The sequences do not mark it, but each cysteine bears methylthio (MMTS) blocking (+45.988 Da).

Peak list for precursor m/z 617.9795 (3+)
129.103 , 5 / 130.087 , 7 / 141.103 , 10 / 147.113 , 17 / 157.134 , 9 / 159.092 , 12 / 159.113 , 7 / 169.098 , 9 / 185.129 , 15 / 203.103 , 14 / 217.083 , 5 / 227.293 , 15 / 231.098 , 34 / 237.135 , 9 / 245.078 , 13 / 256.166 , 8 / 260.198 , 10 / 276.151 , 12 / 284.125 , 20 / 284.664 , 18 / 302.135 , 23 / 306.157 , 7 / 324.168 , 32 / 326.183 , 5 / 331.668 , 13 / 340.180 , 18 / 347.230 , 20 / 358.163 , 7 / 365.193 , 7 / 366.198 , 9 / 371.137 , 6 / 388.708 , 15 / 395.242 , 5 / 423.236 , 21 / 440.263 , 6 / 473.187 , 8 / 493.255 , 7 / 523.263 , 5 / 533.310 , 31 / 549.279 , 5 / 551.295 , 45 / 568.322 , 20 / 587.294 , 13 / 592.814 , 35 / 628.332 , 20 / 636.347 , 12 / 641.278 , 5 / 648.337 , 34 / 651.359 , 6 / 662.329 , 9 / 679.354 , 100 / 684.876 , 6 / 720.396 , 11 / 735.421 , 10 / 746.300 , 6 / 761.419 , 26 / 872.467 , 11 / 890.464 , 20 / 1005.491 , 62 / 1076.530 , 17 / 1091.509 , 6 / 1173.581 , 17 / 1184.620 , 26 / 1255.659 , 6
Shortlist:
* SVHVQQPADELDWSIK, probability 0.99
Modifications: none
Molecular formula: C82H126N22O27
Error: +0.2 ppm
Explained intensity: 66%
Bond coverage: 13 of 15
Precursor neutral mass: 1850.917 Da
Cleavage: one end was not made by the enzyme
Order not shown by the fragments: S1-H3
Peaks accounted for: {"b6": 679.354, "y8": 1005.491, "b5": 551.295, "y5": 648.337, "b3": 324.168, "y4": 533.310, "y6": 761.419, "b4": 423.236, "y3": 347.230, "internal-PAD": 284.125, "y7": 890.464, "b6++": 340.180, "y10": 1173.581, "y1": 147.113, "y9": 1076.530, "b7++": 388.708, "b6-NH3++": 331.668, "internal-DE": 245.078, "y10++": 587.294, "b5++": 276.151, "imm. W": 159.092, "y2": 260.198, "internal-VH": 237.135, "b2-H2O": 169.098, "b6-NH3": 662.329, "internal-DELD": 473.187, "internal-HVQ": 365.193, "b3-H2O": 306.157, "internal-HVQQ": 493.255, "y1-NH3": 130.087, "a2": 159.113, "internal-DEL": 358.163, "b10": 1091.509, "a6": 651.359, "internal-PADELD": 641.278, "a4": 395.242, "internal-DE-CO": 217.083, "y1-H2O": 129.103}

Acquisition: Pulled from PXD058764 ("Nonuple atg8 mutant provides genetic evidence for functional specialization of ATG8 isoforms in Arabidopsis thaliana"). The biological material was derived from Arabidopsis thaliana. Conditions of this sample: strain: Col-0; material: seedlings, 7-day-old; extract: streptavidin pull-down of biotinylated proteins, on-bead trypsin digest. The digesting enzyme was trypsin. Data were collected with HCD fragmentation on Orbitrap Exploris 480.